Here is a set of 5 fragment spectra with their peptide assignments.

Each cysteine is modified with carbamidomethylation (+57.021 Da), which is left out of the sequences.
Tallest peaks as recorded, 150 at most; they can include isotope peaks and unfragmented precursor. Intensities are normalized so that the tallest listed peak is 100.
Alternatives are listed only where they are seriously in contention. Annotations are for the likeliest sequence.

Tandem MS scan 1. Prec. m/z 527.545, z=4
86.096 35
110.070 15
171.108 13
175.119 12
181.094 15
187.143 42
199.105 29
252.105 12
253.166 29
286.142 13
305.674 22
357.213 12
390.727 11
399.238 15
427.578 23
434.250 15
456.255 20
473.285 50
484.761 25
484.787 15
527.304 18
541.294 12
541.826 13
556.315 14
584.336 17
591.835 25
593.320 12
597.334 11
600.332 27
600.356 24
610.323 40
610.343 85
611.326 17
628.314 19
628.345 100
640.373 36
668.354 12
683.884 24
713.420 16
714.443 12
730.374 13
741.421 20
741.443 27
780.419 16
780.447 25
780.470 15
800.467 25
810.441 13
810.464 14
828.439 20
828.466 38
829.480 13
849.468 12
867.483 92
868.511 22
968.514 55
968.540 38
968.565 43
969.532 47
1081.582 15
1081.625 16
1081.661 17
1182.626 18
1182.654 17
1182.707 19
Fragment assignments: imm(L/I) (86.096); imm(H) (110.070); y1 (175.119); b2-NH3 (253.166); SPT internal (286.142); y5²⁺ (305.674); y7²⁺ (390.727); b3 (399.238); y8²⁺ (434.250); y13³⁺ (456.255); y4 (473.285); y9²⁺ (484.761); y11²⁺ (591.835); y5-NH3 (593.320); b5-H2O (610.323); y5 (610.343); b5-H2O M+1 (611.326); b5 (628.345); y12²⁺ (640.373); y13²⁺ (683.884); b6 (741.421); y7 (780.447); a7 (800.467); b7-H2O (810.441); b7 (828.466); y8-H2O (849.468); y8 (867.483); y9 (968.540); y10 (1081.625); y11 (1182.654)
Likeliest peptide: LREQTLSPTITSGLHNIAR
Assignment confidence: 0.99

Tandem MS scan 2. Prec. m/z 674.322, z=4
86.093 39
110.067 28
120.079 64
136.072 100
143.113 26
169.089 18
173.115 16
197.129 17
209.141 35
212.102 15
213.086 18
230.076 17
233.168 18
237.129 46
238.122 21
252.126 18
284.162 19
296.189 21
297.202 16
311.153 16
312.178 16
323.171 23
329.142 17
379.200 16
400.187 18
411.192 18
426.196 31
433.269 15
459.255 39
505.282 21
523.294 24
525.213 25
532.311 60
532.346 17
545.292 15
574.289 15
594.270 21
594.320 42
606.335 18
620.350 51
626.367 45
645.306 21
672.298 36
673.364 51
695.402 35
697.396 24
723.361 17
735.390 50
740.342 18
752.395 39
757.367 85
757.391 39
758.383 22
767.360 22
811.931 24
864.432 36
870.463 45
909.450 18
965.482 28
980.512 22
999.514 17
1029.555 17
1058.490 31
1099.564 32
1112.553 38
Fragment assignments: imm(F) (120.079); y3²⁺ (173.115); b3 (411.192); y5 (620.350); b5 (672.298); y6 (735.390); b6-H2O (767.360); y7 (864.432); y8 (965.482); b9 (1058.490); y9 (1112.553)
Likeliest peptide: CLHNFLTDGVPAEGAFTEDFQGLR
Assignment confidence: 0.90

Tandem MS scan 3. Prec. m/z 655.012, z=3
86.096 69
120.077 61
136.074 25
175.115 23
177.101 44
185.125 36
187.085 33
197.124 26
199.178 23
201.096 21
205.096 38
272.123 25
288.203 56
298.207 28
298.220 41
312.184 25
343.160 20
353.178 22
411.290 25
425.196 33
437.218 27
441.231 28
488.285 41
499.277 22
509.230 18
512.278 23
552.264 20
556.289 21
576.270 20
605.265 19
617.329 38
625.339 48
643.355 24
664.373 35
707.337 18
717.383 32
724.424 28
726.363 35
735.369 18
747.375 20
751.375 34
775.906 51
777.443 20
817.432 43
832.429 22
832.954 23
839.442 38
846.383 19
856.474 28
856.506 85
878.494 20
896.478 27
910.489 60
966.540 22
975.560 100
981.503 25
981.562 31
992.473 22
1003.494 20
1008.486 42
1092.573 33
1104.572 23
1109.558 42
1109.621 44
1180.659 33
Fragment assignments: imm(L/I) (86.096); imm(Y) (136.074); b2 (185.125); y8²⁺ (512.278); y10²⁺ (625.339); y12²⁺ (726.363); y13²⁺ (775.906); y14²⁺ (832.429)
Likeliest peptide: ALDLVSDPEYINLMKNK
Assignment confidence: 0.90

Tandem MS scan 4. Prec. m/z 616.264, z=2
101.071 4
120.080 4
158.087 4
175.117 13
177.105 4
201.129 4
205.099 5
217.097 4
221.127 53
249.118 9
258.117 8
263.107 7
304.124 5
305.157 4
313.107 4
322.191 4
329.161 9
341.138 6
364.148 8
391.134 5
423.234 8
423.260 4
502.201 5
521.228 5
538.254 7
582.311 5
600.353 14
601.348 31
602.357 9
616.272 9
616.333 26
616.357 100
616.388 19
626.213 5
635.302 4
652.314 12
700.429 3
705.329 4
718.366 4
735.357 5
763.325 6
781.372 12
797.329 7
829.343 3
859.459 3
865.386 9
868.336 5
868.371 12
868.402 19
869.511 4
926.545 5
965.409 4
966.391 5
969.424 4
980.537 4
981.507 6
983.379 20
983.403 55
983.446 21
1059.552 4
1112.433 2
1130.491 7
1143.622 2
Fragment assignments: imm(F) (120.080); y1 (175.117); a2 (221.127); b2 (249.118); y2-NH3 (305.157); y2 (322.191); b3 (364.148); y3 (423.234); y4-NH3 (521.228); y4 (538.254); y5 (652.314); y6-H2O (763.325); y7 (868.371); y8-H2O (965.409); y8-NH3 (966.391); y8 (983.403); y9 (1130.491)
Likeliest peptide: TFDSENDTFR
Assignment confidence: 0.99

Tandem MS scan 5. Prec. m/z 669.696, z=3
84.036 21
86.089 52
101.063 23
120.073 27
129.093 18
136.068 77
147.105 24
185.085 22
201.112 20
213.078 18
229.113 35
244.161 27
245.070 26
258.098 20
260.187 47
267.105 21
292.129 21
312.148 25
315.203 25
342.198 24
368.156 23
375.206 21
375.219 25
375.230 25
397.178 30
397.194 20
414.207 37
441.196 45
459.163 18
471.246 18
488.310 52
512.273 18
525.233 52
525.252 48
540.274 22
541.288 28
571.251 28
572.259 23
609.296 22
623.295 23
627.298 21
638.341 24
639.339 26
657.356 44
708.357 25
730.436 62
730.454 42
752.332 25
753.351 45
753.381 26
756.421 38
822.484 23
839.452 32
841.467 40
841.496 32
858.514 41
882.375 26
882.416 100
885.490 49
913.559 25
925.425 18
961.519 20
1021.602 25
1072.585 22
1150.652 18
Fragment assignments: y2 (244.161); y3 (315.203); a5 (512.273); b5 (540.274); b6 (639.339); y6 (657.356); b7-H2O (708.357); y7 (756.421); b8 (839.452)
Likeliest peptide: VPDVEVSLPSVEVDVQAPK
Assignment confidence: 0.90

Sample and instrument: This one is from Homo sapiens. Digestion: trypsin. MS/MS acquired on TripleTOF 5600.